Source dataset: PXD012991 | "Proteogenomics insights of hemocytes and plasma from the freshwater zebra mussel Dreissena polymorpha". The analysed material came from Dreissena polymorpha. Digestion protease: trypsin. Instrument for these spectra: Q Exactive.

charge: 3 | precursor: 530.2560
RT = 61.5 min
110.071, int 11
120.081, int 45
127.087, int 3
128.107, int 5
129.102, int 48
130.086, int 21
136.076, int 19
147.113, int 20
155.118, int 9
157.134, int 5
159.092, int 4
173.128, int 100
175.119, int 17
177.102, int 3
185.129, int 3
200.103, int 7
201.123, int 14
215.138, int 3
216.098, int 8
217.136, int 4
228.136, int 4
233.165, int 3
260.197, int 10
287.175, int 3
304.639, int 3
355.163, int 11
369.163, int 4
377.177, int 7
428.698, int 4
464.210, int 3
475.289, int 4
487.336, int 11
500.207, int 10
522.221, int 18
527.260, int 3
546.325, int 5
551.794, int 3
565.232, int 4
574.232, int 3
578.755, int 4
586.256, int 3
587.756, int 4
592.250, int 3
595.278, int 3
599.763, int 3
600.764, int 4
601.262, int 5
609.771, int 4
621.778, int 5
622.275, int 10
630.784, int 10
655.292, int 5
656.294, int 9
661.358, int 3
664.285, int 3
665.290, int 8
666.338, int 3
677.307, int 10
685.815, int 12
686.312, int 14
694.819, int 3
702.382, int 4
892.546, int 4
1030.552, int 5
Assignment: TVQAIETFDASQLK, carrying a calcium ion in place of two protons (+37.947 Da) at an undetermined site (confidence 0.90)
Protein: Thymosin beta (DPMN_113171, A0A9D4KH13) | Precursor neutral mass: 1587.746 Da
Assigned peaks:
y1: 147.113
y2: 260.197
y4: 475.289
y5: 546.325
y6: 661.358
y10^2+: 595.278
y11^2+: 630.784
y12^2+: 694.819
b2: 201.123
y1-18: 129.102
y1-17: 130.086
y11-18^2+: 621.778
y11-17^2+: 622.275
y12-18^2+: 685.815
y12-17^2+: 686.312
a2: 173.128
internal-AI-28: 157.134
internal-AI: 185.129
internal-QA: 200.103
internal-SQ: 216.098
internal-VQ: 228.136
imm(F): 120.081